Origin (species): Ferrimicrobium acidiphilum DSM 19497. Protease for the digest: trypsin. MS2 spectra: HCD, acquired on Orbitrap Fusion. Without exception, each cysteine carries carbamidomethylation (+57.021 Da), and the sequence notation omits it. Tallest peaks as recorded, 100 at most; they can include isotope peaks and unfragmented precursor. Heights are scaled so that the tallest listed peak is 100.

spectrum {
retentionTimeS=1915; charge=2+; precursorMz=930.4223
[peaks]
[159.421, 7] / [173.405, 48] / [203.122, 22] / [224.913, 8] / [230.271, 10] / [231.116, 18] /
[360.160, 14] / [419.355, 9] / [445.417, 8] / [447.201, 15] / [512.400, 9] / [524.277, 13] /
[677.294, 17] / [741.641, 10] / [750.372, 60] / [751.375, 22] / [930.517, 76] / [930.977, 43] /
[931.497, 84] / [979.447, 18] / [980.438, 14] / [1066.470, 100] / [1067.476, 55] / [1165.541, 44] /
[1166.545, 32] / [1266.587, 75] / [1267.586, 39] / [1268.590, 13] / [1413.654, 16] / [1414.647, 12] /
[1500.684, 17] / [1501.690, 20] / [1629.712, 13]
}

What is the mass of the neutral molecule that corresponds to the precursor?
First m/z − 1.00728, then × 2: 1858.830 Da.

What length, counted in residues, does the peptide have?
Residue count: 16.

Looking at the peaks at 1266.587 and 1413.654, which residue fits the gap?
Delta = 147.067; match: phenylalanine (F) (residue mass 147.068).

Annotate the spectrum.
a2 (203.122), b2 (231.116), b3 (360.160), y4 (524.277), b6-H2O (677.294), y6 (750.372), y6 isotope (751.375), y8 (979.447), y9 (1066.470), y9 isotope (1067.476), y10 (1165.541), y10 isotope (1166.545), y11 (1266.587), y11 isotope (1267.586), y11 2nd isotope (1268.590), y12 (1413.654), y12 isotope (1414.647), y13 (1500.684), y13 isotope (1501.690), y14 (1629.712)

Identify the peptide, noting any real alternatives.
1. MVESFTVSNDPEFTEK (prob. 0.99)

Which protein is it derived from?
Integrase core domain protein (FEAC_30040, A0A0D8FQ37), residues 165 to 180 (shared; other genes: 2).